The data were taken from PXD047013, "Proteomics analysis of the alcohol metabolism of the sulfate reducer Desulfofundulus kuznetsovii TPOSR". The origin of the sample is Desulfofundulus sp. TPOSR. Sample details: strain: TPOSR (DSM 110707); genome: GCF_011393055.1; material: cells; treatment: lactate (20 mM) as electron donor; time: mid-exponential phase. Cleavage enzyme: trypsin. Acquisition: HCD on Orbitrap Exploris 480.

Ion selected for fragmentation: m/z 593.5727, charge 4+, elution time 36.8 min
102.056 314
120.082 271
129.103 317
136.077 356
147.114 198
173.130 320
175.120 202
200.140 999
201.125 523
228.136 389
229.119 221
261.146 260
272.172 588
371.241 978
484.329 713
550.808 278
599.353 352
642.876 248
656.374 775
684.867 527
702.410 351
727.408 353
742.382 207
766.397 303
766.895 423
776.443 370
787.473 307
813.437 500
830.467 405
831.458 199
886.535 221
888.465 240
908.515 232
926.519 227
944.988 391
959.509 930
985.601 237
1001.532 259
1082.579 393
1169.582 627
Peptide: DEIRIDQEAVKAYIAGDIVPR [very high, 98%]
Molecular formula: C104H171N29O34
Theoretical neutral mass: 2370.2543 Da
Explained intensity: 44%
Backbone bonds with an ion: 11 of 20
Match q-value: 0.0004
Order taken from the database: D1-D6, Q7-V10, K11-A12
Marked peaks:
102.056 314 immonium E
120.082 271 n/a
129.103 317 n/a
136.077 356 immonium Y
147.114 198 n/a
173.130 320 n/a
175.120 202 y1
200.140 999 n/a
201.125 523 n/a
228.136 389 n/a
229.119 221 n/a
261.146 260 n/a
272.172 588 y2
371.241 978 y3
484.329 713 y4
550.808 278 n/a
599.353 352 y5
642.876 248 y12-NH3(2+)
656.374 775 y6
684.867 527 b12(2+)
702.410 351 n/a
727.408 353 y7
742.382 207 b6
766.397 303 b13(2+)
766.895 423 b13(2+) iso1
776.443 370 n/a
787.473 307 n/a
813.437 500 n/a
830.467 405 n/a
831.458 199 n/a
886.535 221 n/a
888.465 240 n/a
908.515 232 n/a
926.519 227 n/a
944.988 391 n/a
959.509 930 n/a
985.601 237 n/a
1001.532 259 n/a
1082.579 393 n/a
1169.582 627 b10